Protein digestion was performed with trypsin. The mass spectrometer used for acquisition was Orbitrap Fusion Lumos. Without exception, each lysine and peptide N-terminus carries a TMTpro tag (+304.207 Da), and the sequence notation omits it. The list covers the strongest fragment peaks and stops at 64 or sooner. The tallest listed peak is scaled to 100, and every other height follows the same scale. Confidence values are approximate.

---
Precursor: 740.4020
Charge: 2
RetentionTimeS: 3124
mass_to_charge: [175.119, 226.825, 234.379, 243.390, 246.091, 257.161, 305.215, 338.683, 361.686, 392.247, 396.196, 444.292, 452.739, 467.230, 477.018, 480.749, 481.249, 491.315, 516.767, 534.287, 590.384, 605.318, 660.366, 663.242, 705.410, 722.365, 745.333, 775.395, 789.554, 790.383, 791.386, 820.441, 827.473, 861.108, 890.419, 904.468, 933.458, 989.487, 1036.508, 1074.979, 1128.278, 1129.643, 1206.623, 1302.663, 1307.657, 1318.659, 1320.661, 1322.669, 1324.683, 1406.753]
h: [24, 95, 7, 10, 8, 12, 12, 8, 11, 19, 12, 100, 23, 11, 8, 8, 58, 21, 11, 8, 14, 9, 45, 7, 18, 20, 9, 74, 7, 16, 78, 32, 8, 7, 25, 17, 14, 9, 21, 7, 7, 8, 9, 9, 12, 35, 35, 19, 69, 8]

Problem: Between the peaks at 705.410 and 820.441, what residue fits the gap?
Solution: The step is 115.031; aspartate (D) has residue mass 115.027 and matches it.

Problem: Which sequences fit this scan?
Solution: SVVN(deam)DTDGIVR (99%)

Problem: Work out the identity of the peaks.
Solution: y1 at 175.119, y4 at 444.292, y6 at 660.366, y7 at 775.395, y8 at 890.419, y9 at 989.487, b1 at 392.247, b2 at 491.315, b3 at 590.384, b4 at 705.410, b5 at 820.441, b7 at 1036.508, b9 at 1206.623, y2-NH3 at 257.161, b6-NH3 at 904.468, whole tag at 305.215

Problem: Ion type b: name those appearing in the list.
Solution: b1, b2, b3, b4, b5, b7 and b9.